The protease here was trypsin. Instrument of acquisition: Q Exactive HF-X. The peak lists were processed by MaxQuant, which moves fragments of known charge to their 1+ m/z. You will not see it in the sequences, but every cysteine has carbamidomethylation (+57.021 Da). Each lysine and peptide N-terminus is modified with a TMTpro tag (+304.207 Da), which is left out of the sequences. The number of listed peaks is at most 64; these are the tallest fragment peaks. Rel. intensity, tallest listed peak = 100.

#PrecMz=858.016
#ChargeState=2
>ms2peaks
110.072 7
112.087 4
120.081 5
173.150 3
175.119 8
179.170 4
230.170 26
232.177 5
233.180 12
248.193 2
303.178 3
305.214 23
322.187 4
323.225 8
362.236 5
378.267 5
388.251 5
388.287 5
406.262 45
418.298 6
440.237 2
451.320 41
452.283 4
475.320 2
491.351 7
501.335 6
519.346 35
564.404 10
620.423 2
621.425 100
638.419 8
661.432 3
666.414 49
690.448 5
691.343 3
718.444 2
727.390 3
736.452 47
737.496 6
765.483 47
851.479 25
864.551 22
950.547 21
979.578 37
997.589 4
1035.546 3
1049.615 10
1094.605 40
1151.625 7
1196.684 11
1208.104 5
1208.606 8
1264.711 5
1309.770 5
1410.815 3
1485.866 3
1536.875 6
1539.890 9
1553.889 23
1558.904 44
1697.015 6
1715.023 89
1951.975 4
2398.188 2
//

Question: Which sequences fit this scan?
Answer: TIFVVDN(+0.98)GLK
Confidence: 99%

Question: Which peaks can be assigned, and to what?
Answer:
120.08 immonium F
305.21 intact tag
378.27 a1
406.26 b1
451.32 y1
491.35 a2
501.34 b2-H2O
519.35 b2
564.40 y2
621.43 y3
638.42 a3
666.41 b3
718.44 y4-H2O
736.45 y4
765.48 b4
851.48 y5
864.55 b5
950.55 y6
979.58 b6
1049.62 y7
1094.61 b7
1151.63 b8
1196.68 y8
1264.71 b9
1309.77 y9
1715.02 precursor

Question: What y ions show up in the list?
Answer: y1, y2, y3, y4, y5, y6, y7, y8 and y9.

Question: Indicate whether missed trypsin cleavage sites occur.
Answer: The peptide contains none.